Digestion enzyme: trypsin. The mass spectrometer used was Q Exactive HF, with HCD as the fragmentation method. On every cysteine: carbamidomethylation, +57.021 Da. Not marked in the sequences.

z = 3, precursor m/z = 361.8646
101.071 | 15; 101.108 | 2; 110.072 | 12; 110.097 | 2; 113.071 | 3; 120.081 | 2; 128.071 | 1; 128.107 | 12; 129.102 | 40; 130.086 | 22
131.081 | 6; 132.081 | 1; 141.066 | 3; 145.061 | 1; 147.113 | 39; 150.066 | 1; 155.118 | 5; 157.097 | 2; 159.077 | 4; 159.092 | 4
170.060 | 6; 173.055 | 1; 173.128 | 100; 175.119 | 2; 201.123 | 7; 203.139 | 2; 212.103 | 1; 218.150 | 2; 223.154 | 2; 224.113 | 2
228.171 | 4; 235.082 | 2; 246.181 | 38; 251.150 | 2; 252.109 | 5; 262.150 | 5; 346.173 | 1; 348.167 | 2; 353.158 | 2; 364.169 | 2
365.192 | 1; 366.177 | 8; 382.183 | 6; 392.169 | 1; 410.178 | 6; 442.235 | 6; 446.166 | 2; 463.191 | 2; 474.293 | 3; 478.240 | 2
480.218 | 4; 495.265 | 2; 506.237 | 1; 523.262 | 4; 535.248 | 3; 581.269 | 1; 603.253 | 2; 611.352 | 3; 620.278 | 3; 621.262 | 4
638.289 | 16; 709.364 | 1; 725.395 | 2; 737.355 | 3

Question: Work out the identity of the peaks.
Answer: [(147.113, "y1"), (246.181, "y2"), (474.293, "y4"), (611.352, "y5"), (725.395, "y6"), (442.235, "y8++"), (201.123, "b2"), (129.102, "y1-H2O"), (130.086, "y1-NH3"), (228.171, "y2-H2O"), (173.128, "a2"), (131.081, "int(GT-CO)"), (141.066, "int(GT-H2O)"), (157.097, "int(VG)"), (159.077, "int(GT)"), (223.154, "int(HI-CO)"), (224.113, "int(NH-CO)"), (251.150, "int(HI)"), (252.109, "int(NH)"), (353.158, "int(TNH)"), (365.192, "int(NHI)"), (366.177, "int(HID)"), (410.178, "int(GTNH)"), (480.218, "int(NHID)"), (101.108, "immonium K"), (110.072, "immonium H")]

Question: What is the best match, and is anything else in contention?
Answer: TVGTNHIDVK (99%)

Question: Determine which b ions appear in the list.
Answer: b2.

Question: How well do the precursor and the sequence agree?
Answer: The error is 0.0 ppm relative to the theoretical m/z of 361.8646.

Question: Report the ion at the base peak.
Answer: The identity of the m/z 173.128 peak is a2: the first 2 residues (TV), charge 1+, minus CO.